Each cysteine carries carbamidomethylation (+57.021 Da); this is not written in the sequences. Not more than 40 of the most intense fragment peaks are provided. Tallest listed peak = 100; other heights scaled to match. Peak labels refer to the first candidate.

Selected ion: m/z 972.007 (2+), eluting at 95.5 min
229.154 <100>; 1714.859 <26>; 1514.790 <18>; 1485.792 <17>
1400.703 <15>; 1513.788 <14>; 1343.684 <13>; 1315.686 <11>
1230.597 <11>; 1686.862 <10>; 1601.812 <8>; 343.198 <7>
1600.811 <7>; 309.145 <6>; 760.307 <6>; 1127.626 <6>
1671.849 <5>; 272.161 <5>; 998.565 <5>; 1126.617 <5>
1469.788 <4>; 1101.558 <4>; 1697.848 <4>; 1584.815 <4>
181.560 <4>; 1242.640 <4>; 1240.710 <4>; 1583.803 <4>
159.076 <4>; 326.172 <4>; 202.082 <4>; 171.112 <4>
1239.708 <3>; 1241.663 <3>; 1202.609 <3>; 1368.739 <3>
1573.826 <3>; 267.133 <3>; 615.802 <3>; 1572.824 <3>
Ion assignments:
- b2, 159.08
- int. IG, 171.11
- int. SN, 202.08
- y2, 229.15
- b3, 272.16
- y3-NH3, 326.17
- y3, 343.20
- b11++, 615.80
- y9, 998.57
- b10, 1101.56
- y10, 1126.62
- y10 iso1, 1127.63
- a11, 1202.61
- b11, 1230.60
- y11, 1239.71
- y11 iso1, 1240.71
- a12, 1315.69
- b12, 1343.68
- y12, 1368.74
- b13, 1400.70
- y13, 1469.79
- a14, 1485.79
- b14, 1513.79
- b14 iso1, 1514.79
- a15, 1572.82
- a15 iso1, 1573.83
- b15-NH3, 1583.80
- y14, 1584.82
- b15, 1600.81
- b15 iso1, 1601.81
- y15, 1671.85
- a16, 1686.86
- b16-NH3, 1697.85
- b16, 1714.86
Proposed peptide: SALSDTEIQREIGISNPL
Est. probability: 0.99
Monoisotopic mass: 1942.0007 Da | Intensity explained: 93% | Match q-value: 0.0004 | Measured neutral mass: 1941.999 Da | Specificity: one end was not made by the enzyme

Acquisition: Sample: Homo sapiens. The study determines cryo-EM structures of assembled TDP-43 filaments from prefrontal cortex of individuals with type A FTLD-TDP. Mass spectrometry of the sarkosyl-insoluble, pronase-treated filament fraction was used to identify post-translational modifications of assembled TDP-43. The two runs are STAGE-tip fractions of chymotryptic digests; there is no control group. Protease for the digest: chymotrypsin. The mass spectrometer used was Orbitrap Eclipse, with HCD as the fragmentation method.